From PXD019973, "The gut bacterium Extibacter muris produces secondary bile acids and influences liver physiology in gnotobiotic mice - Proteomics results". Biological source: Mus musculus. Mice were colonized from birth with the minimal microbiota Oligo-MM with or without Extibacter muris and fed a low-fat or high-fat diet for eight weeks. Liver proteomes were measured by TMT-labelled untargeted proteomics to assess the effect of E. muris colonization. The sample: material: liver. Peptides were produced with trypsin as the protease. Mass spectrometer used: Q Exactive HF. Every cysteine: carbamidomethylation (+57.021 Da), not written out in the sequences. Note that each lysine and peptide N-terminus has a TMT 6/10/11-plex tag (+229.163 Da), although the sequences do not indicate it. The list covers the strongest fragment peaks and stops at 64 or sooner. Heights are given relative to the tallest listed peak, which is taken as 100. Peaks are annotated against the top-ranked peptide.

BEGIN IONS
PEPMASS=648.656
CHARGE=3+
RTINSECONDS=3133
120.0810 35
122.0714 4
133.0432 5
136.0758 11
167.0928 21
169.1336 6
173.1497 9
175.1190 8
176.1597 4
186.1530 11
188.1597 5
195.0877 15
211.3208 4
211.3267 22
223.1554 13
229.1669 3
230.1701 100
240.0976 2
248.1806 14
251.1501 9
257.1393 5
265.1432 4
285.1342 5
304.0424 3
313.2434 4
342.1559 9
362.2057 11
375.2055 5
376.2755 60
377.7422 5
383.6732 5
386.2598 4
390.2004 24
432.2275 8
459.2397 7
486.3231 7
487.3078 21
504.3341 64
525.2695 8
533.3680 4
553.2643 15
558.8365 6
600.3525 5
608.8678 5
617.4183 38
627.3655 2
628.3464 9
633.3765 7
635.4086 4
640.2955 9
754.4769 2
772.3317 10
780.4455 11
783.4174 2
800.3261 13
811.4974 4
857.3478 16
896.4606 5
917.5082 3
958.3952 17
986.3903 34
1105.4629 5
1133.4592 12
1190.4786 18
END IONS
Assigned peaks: 376.2755 -> y1 +K, 504.3341 -> y2 +Q, 617.4183 -> y3 +I, 754.4769 -> y4 +H, 377.7422 -> y4(2+), 811.4974 -> y5 +G, 390.2004 -> b1 +C, 553.2643 -> b2 +Y, 640.2955 -> b3 +S, 800.3261 -> b4 +C, 857.3478 -> b5 +G, 986.3903 -> b6 +E, 1133.4592 -> b7 +F, 1190.4786 -> b8 +G, 486.3231 -> y2-H2O, 487.3078 -> y2-NH3, 362.2057 -> a1, 525.2695 -> a2, 772.3317 -> a4, 958.3952 -> a6, 1105.4629 -> a7, 167.0928 -> int. GH-CO, 195.0877 -> int. GH, 223.1554 -> int. HI-CO, 251.1501 -> int. HI, 342.1559 -> int. FGH, 120.0810 -> immonium F, 133.0432 -> immonium C(cam), 136.0758 -> immonium Y, 230.1701 -> cleaved tag
Best hit: CYSCGEFGHIQK
Confidence: 0.99
Not ruled out: n/a
Modified residues: only the fixed ones
Chemical formula: C79[13C]8H132N20[15N]2O24S2
Calculated monoisotopic mass: 1942.9435 Da
Explained intensity: 75%
Bond coverage: 11 of 11
Taxon: Mus musculus
Precursor neutral mass: 1942.946 Da